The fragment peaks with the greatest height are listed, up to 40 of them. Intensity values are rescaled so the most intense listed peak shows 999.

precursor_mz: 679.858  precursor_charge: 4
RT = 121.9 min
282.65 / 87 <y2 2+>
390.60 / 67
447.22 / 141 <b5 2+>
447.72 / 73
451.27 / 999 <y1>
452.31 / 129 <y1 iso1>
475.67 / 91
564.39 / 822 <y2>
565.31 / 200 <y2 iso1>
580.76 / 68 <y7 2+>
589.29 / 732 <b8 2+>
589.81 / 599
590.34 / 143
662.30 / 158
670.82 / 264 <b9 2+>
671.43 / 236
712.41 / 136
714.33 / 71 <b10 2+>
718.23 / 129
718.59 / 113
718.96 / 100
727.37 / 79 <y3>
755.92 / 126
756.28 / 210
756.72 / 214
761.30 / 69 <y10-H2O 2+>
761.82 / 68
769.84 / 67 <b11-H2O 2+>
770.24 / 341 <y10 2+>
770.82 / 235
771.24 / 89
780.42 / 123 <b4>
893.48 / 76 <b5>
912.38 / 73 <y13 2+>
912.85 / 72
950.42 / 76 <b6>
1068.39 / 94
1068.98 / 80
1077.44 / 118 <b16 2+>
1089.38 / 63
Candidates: {"[TMTpro]-TFQVLGNLYSEGDC[Carbamidomethyl]TYLK[TMTpro]": "90%"}
Modifications: a TMTpro tag on the N-terminus, carbamidomethylation on C14 and a TMTpro tag on K18 | Molecular formula: C110[13C]14H192N24[15N]4O37S | Calculated mass: 2715.4075 Da | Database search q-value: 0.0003 | From protein: Methylcrotonoyl-CoA carboxylase subunit alpha, mitochondrial (MCCC1, Q96RQ3) | Position in protein: 582-599 | Order not fixed by the main ion series: T1-V4, N7-L8, G12-T15

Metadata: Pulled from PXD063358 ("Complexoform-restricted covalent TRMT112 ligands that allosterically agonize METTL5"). Sample from Homo sapiens. Conditions of this sample: strain: Ramos; material: cells; extract: streptavidin enrichment of probe-labelled proteins (protein-directed ABPP); method: TMT multiplex, MS3, Orbitrap; multiplexed conditions: DMSO or competitors FWG-1A, FWG-1B, FWG-2A, FWG-2B (50 µM, 3 h) followed by alkyne probes FWG-3A, FWG-3B, FWG-4A, FWG-4B (10 µM, 1 h); fraction: 09. Enzymatic digestion was performed using trypsin. The fragmentation method was CID. Expect fragment mass errors of up to 0.5 m/z.